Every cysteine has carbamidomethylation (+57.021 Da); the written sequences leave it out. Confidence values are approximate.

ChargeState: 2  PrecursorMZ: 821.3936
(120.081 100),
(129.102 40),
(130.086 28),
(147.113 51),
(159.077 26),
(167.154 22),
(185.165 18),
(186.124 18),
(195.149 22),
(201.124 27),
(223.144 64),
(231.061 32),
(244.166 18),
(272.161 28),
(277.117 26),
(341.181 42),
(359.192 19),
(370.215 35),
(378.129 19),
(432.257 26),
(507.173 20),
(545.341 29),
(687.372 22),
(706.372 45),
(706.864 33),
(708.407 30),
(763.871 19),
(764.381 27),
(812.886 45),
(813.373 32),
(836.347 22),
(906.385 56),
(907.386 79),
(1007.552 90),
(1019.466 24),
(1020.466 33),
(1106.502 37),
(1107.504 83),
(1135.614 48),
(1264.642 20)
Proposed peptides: {"N[+0.9840]DFEQGELYLREK": "near certain"}
Formula: C72H108N18O26 | Calculated mass: 1640.7682 Da | Bond coverage: 9 of 12 | From protein: Serine beta-lactamase-like protein LACTB, mitochondrial (LACTB, P83111) | Residues: 285-297 | Taxon: Homo sapiens | Observed mass: 1640.773 Da | Stretches of unproven order: G6-L8, R11-E12
Fragment assignments: 120.081 (F immonium), 129.102 (y1-H2O), 130.086 (y1-NH3), 147.113 (y1), 231.061 (b2), 277.117 (FE internal), 378.129 (b3), 432.257 (y3), 507.173 (b4), 545.341 (y4), 706.372 (y11 2+), 708.407 (y5), 763.871 (y12 2+), 812.886 (prec-NH3 2+), 1007.552 (y8), 1135.614 (y9), 1264.642 (y10)

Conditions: The sample was sourced from Homo sapiens. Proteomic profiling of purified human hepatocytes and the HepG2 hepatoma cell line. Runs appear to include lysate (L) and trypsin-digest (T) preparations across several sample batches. Proteolysis was carried out with trypsin. The spectra were recorded with HCD fragmentation.